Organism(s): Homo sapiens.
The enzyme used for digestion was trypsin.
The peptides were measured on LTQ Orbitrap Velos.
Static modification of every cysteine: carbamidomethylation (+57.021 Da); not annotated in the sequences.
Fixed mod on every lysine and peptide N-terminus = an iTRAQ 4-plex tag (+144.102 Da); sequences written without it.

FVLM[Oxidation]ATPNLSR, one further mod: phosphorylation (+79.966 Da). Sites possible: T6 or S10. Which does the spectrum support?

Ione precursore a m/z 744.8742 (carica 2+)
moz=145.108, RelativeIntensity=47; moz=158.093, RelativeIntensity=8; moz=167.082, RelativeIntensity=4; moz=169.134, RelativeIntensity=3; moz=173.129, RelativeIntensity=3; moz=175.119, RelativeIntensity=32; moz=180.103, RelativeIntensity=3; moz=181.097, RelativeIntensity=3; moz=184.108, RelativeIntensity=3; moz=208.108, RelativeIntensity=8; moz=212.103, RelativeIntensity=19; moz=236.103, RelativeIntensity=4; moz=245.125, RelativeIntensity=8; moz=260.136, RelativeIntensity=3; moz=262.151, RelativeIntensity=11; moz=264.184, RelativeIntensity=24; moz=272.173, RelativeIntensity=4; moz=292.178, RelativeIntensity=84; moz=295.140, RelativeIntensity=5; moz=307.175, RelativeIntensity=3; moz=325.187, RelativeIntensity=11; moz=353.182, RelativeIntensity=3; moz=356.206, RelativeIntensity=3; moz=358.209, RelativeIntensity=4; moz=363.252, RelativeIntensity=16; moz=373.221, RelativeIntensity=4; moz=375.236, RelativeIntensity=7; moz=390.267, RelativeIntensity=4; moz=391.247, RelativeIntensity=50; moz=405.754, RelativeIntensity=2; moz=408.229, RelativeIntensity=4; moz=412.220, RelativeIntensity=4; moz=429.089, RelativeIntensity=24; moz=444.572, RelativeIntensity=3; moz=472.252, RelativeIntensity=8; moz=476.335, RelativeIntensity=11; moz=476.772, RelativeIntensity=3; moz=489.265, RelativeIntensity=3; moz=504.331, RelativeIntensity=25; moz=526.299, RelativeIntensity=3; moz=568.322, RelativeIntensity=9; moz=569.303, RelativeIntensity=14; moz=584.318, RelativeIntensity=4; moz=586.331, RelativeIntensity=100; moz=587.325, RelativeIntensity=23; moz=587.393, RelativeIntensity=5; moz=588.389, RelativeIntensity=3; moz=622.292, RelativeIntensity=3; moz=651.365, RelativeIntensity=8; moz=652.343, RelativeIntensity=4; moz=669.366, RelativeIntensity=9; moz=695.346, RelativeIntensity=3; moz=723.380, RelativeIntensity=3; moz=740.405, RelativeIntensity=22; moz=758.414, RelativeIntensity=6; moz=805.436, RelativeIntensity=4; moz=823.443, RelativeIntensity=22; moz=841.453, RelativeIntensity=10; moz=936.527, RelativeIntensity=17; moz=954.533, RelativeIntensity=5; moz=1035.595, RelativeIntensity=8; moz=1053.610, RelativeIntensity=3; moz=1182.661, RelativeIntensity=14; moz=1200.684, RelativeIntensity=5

FVLM[Oxidation]AT[Phospho]PNLSR, modified at T6. The fragment evidence, y2 at 262.151, y3 at 375.236 and y5 at 586.331, agrees with T6 but not with S10.

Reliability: very high, 99%
Peak identities: whole tag (145.108); y1-17 (158.093); y1 (175.119); int PN-28 (184.108); int PN (212.103); y2-17 (245.125); y2 (262.151); a1 (264.184); b1 (292.178); int PNL (325.187); y3-17 (358.209); a2 (363.252); y3 (375.236); b2 (391.247); int PNLS (412.220); y4-17 (472.252); a3 (476.335); b3 (504.331); y5-18 (568.322); y5-17 (569.303); y5 (586.331); y5 iso1 (587.325); b4 (651.365); y6-98 (669.366); y7-98 (740.405); b6-98 (805.436)